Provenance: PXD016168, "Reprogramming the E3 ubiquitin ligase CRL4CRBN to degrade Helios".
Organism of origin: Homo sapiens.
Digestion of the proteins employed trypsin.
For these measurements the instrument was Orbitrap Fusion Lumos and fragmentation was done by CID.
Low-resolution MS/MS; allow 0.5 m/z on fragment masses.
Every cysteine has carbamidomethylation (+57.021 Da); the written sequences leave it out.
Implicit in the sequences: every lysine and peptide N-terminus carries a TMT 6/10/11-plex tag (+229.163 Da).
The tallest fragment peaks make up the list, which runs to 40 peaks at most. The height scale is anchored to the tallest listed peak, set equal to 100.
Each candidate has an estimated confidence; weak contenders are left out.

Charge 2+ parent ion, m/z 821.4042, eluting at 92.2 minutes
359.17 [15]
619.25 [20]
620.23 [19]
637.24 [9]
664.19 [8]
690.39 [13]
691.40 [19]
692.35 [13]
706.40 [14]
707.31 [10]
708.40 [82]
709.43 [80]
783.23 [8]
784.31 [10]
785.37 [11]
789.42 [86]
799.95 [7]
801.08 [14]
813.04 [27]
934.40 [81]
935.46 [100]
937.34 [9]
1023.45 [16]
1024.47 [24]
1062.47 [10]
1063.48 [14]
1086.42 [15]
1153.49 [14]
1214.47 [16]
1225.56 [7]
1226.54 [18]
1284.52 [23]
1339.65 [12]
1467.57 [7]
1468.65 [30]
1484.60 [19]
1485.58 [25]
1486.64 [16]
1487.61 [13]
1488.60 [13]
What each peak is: 708.40 y5, 1023.45 y8 +SID, 359.17 b1 +E, 619.25 b3 +ME, 706.40 b4 +S, 934.40 b6 +ID, 1062.47 b7 +Q, 1225.56 b8 +Y, 1467.57 b10 +IE, 690.39 y5-H2O, 691.40 y5-NH3
Call: EMESIDQYIER, 0.99
Mods: only the fixed ones; Molecular formula: C67[13C]4H113N16[15N]O25S; Matched intensity: 30%; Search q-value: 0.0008; Protein match: Nucleolar and spindle-associated protein 1 (NUSAP1, Q9BXS6); Taxon: Homo sapiens; Order not fixed by the main ion series: M2-E3, I5-D6, I9-E10